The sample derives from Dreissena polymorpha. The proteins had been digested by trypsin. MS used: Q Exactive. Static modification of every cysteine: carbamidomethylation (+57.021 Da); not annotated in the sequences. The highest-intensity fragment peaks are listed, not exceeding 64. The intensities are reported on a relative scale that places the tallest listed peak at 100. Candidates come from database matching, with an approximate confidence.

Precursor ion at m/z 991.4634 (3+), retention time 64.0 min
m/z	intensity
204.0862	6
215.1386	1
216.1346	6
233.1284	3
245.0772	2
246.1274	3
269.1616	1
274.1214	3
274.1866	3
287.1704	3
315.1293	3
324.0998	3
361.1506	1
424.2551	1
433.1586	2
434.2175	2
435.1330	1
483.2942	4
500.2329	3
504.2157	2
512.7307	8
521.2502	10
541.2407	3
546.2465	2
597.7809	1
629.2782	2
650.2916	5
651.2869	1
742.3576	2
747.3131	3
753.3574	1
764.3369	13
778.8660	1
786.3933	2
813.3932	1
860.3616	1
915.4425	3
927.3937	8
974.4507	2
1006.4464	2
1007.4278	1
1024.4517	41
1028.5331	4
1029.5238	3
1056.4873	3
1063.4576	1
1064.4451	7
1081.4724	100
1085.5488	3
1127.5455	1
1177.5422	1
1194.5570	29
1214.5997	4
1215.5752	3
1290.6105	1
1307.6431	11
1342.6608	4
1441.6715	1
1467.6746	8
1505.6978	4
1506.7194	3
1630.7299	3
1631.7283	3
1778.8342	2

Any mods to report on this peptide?
No, none.

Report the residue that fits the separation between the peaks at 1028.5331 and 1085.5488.
Gap 57.0157: glycine (G), residue mass 57.0215.

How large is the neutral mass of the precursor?
2971.368 Da, the result of (m/z minus 1.00728) times 3.

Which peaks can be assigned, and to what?
274.1866  y2
434.2175  y3
521.2502  y4
650.2916  y5
764.3369  y6
927.3937  y7
1024.4517  y8
512.7307  y8++
1081.4724  y9
541.2407  y9++
1194.5570  y10
597.7809  y10++
1307.6431  y11
1467.6746  y12
1630.7299  y13
216.1346  b2
287.1704  b3
483.2942  b5
786.3933  b8
915.4425  b9
1028.5331  b10
1085.5488  b11
1214.5997  b12
1342.6608  b13
1505.6978  b14
753.3574  b14++
1778.8342  b16
747.3131  y6-NH3
1006.4464  y8-H2O
1007.4278  y8-NH3
1063.4576  y9-H2O
1064.4451  y9-NH3
1177.5422  y10-NH3
1290.6105  y11-NH3
269.1616  b3-H2O
245.0772  internal DE
246.1274  internal CL-CO
274.1214  internal CL
315.1293  internal GEQ
324.0998  internal YC
433.1586  internal STDE
500.2329  internal PVSTD
629.2782  internal PVSTDE
1631.7283  y13 isotope

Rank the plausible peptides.
SKAPVSTDELGEQYCLIGPYNESCVR - confident, 99%

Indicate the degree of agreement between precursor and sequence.
Expected m/z 991.4637; deviation -0.3 ppm.

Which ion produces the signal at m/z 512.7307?
The peak at m/z 512.7307 comes from y8++, that is, the last 8 residues (PYNESCVR), charge 2+.

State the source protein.
Glycogen [starch] synthase (DPMN_010027, A0A9D4N0R5), residues 9 to 34.